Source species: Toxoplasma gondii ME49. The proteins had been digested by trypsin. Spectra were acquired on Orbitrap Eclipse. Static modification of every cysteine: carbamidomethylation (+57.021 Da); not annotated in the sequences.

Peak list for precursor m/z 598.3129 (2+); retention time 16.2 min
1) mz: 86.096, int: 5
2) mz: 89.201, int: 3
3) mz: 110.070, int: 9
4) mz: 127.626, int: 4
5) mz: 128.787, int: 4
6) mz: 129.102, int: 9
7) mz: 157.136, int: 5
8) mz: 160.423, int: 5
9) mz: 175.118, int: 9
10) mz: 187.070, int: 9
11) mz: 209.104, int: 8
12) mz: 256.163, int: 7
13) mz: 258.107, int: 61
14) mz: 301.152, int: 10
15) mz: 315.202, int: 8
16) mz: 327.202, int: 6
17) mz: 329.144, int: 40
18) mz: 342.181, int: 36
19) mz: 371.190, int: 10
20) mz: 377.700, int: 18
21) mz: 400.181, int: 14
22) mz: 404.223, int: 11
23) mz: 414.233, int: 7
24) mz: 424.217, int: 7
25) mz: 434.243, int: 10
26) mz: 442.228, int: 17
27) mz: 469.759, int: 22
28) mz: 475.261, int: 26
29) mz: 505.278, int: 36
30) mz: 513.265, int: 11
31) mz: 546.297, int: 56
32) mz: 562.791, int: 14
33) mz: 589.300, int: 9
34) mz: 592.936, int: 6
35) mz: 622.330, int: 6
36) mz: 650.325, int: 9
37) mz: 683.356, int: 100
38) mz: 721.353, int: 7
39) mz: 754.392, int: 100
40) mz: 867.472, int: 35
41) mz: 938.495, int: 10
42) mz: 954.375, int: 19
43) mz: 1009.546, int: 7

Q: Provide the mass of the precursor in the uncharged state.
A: Take the m/z, subtract 1.00728, multiply what remains by 2, and you get 1194.611 Da.

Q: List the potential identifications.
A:
1. ADAALAHAAAASR (prob. 99%)

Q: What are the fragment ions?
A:
683.356,y7
754.392,y8
258.107,b3
546.297,y6
329.144,b4
342.181,y7^2
505.278,y11^2
867.472,y9
475.261,y5
469.759,y10^2
377.700,y8^2
442.228,b5
562.791,y12^2
404.223,y4
513.265,b6
371.190,int DAAL
434.243,y9^2
301.152,a4
187.070,b2
110.070,imm H
175.118,y1
650.325,b7
589.300,prec-18^2
209.104,int AH
1009.546,y11
424.217,b5-18
256.163,int AAL
414.233,a5
721.353,b8
327.202,int AALA
622.330,a7
86.096,imm L/I

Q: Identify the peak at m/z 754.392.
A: The m/z 754.392 peak is y8, meaning the last 8 residues (AHAAAASR), charge 1+.